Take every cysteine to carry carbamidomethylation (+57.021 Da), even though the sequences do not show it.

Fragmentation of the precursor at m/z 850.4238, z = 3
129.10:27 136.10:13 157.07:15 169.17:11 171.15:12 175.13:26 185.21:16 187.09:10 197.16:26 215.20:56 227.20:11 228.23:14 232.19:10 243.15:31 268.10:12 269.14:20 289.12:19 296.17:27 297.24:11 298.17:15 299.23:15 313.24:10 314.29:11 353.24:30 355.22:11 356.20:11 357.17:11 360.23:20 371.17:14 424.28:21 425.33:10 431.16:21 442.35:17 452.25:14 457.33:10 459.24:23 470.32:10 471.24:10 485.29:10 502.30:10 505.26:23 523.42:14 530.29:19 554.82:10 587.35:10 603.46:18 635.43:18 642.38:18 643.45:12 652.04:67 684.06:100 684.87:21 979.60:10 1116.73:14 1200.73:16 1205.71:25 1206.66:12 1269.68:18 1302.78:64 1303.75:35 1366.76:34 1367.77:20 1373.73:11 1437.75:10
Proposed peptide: ELAGVAGCAVAIAPPEM(ox)YIDMAKR (fairly confident, 85%)
Precursor mass error: +0.3 ppm
Matched intensity: 39%
Backbone bonds with an ion: 9 of 23
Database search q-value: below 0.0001
Protein: Triosephosphate isomerase (tpiA, P0A860)
Location: 29-52
Neutral mass: 2548.250 Da
Order taken from the database: E1-L2, A6-I12, P15-D20, M21-K23
Peak assignments: Y immonium 136.10; y1-18 157.07; y1 175.13; a2 215.20; b2 243.15; b3-18 296.17; b3 314.29; b4-18 353.24; y3-18 356.20; y3-17 357.17; b4 371.17; b5-18 452.25; b5 470.32; y4 505.26; y10(2+) 635.43; y11(2+) 684.06; y10 1269.68; y11 1366.76; y11 isotope 1367.77; y12 1437.75

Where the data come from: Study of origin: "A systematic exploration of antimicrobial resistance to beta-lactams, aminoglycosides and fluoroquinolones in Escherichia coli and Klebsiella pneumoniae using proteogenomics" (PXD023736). Sample organism: Escherichia coli. Overnight Mueller-Hinton II broth cultures pelleted; lysis in deoxycholate buffer with heat and sonication, reduction, alkylation, acetone precipitation, trypsin digestion; nano-LC C18 90-min gradient, Orbitrap Fusion Lumos DDA, HCD with ion trap MS/MS. The sample: material: cell pellet; medium: Mueller-Hinton II broth; time: overnight culture. Protease: trypsin. The spectra come from Orbitrap Fusion Lumos, and fragmentation was by HCD. Low-resolution MS/MS; allow 0.5 m/z on fragment masses.